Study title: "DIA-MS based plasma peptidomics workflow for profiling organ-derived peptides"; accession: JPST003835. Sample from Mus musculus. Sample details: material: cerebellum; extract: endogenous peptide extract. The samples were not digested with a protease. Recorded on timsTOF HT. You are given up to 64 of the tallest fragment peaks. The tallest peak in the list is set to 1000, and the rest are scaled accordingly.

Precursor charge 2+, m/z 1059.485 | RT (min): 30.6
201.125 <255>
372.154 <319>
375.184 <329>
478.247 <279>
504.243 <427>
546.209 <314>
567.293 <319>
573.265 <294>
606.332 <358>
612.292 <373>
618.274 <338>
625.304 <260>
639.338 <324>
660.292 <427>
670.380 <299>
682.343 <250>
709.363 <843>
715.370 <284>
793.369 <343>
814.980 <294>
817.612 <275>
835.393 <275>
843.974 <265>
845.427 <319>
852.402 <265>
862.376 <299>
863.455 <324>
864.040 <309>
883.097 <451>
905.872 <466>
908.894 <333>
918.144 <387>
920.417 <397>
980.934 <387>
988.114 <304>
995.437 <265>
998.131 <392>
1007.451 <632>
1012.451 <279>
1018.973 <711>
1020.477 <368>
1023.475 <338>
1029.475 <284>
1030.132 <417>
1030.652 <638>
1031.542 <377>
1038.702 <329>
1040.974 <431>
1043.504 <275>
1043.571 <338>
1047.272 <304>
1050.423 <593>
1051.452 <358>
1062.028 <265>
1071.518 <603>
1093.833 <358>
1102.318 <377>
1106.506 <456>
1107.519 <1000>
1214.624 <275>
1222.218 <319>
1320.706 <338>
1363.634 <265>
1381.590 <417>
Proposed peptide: SLSSFSSMANPNADAAFRASS 90%
Modified residues: none; Calculated monoisotopic mass: 2116.9484 Da; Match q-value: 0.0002; Protein: Adamts3 protein (Adamts3, B2RY45); Position in protein: 1103-1123; Taxon: Mus musculus; Measured neutral mass: 2116.955 Da
Matched peaks:
201.125 <255> b2
372.154 <319> unknown
375.184 <329> b4
478.247 <279> unknown
504.243 <427> b5-H2O
546.209 <314> unknown
567.293 <319> y5
573.265 <294> unknown
606.332 <358> unknown
612.292 <373> unknown
618.274 <338> unknown
625.304 <260> unknown
639.338 <324> unknown
660.292 <427> unknown
670.380 <299> unknown
682.343 <250> unknown
709.363 <843> y7
715.370 <284> unknown
793.369 <343> unknown
814.980 <294> unknown
817.612 <275> unknown
835.393 <275> unknown
843.974 <265> unknown
845.427 <319> unknown
852.402 <265> unknown
862.376 <299> unknown
863.455 <324> unknown
864.040 <309> unknown
883.097 <451> unknown
905.872 <466> unknown
908.894 <333> unknown
918.144 <387> unknown
920.417 <397> unknown
980.934 <387> unknown
988.114 <304> unknown
995.437 <265> unknown
998.131 <392> unknown
1007.451 <632> y20-NH3++
1012.451 <279> b10
1018.973 <711> unknown
1020.477 <368> unknown
1023.475 <338> unknown
1029.475 <284> unknown
1030.132 <417> unknown
1030.652 <638> unknown
1031.542 <377> unknown
1038.702 <329> unknown
1040.974 <431> unknown
1043.504 <275> unknown
1043.571 <338> unknown
1047.272 <304> unknown
1050.423 <593> unknown
1051.452 <358> unknown
1062.028 <265> unknown
1071.518 <603> unknown
1093.833 <358> unknown
1102.318 <377> unknown
1106.506 <456> y11
1107.519 <1000> unknown
1214.624 <275> unknown
1222.218 <319> unknown
1320.706 <338> unknown
1363.634 <265> unknown
1381.590 <417> unknown